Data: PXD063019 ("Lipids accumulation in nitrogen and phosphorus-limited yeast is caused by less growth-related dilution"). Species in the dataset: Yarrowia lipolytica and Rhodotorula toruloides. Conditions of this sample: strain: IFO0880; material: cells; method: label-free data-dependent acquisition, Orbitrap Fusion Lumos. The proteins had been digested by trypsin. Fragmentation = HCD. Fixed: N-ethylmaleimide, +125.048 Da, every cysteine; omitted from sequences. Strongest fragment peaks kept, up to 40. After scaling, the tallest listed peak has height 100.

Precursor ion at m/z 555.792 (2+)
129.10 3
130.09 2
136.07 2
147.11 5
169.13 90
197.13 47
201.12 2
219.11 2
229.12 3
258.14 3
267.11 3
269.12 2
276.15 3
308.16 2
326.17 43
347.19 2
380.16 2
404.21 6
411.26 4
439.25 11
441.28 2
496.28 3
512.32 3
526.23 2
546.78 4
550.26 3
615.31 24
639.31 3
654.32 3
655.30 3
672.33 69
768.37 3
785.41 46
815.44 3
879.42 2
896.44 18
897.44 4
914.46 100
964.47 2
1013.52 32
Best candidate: PVELGPNGAEK
ID confidence: 99%
Modified residues: none
Share of listed intensity explained: 95%
Backbone bonds with an ion: 9 of 10
Peptide ends: one end was not made by the enzyme
Order not fixed by the main ion series: P6-N7
Annotated peaks: {"129.10": "y1-H2O", "130.09": "y1-NH3", "147.11": "y1", "169.13": "a2", "197.13": "b2", "201.12": "internal VE-CO", "229.12": "internal VE", "258.14": "y2-H2O", "269.12": "internal GPN", "276.15": "y2", "308.16": "y6++", "326.17": "b3", "347.19": "y3", "404.21": "y4", "411.26": "a4", "439.25": "b4", "496.28": "b5", "546.78": "prec-H2O++", "615.31": "y6", "654.32": "y7-H2O", "655.30": "y7-NH3", "672.33": "y7", "785.41": "y8", "896.44": "y9-H2O", "897.44": "y9-NH3", "914.46": "y9", "964.47": "b10", "1013.52": "y10"}